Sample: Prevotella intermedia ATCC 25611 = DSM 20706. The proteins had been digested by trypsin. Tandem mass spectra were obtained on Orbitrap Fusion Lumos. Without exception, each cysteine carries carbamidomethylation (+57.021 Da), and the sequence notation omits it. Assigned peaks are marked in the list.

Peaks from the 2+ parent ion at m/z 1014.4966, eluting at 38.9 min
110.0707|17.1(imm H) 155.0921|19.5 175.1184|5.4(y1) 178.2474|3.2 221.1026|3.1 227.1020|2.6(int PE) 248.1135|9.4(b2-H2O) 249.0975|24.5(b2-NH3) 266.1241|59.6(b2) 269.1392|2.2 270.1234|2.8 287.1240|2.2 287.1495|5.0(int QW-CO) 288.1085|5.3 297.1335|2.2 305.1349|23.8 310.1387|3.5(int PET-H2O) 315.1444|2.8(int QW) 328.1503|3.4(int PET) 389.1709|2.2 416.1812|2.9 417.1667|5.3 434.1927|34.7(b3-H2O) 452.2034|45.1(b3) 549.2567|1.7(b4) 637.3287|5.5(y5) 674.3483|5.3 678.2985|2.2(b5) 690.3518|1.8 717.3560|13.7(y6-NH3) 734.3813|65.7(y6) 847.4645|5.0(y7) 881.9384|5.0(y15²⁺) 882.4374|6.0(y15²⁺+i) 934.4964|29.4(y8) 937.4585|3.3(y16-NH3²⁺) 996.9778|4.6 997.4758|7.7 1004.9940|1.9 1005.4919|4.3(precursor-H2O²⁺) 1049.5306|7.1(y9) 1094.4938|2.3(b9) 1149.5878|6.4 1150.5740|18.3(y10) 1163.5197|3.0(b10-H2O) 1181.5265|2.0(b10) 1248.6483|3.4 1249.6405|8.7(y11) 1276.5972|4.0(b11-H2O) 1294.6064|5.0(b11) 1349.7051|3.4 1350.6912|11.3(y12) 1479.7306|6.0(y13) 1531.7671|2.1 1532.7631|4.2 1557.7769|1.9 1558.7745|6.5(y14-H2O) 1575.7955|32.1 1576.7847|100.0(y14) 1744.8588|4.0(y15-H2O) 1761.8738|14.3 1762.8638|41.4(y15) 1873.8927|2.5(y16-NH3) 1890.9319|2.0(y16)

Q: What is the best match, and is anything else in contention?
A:
  HQWPETVTN[+0.9840]SIPPYTTR, 99%

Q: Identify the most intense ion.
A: Peak m/z 1576.7847 -> y14: the last 14 residues (PETVTNSIPPYTTR), charge 1+.

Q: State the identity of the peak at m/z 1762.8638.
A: The ion y15 gives the peak at m/z 1762.8638; it corresponds to the last 15 residues (WPETVTNSIPPYTTR), charge 1+.

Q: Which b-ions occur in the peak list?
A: b2, b3, b4, b5, b9, b10 and b11.

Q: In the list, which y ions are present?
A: y1, y5, y6, y7, y8, y9, y10, y11, y12, y13, y14, y15 and y16.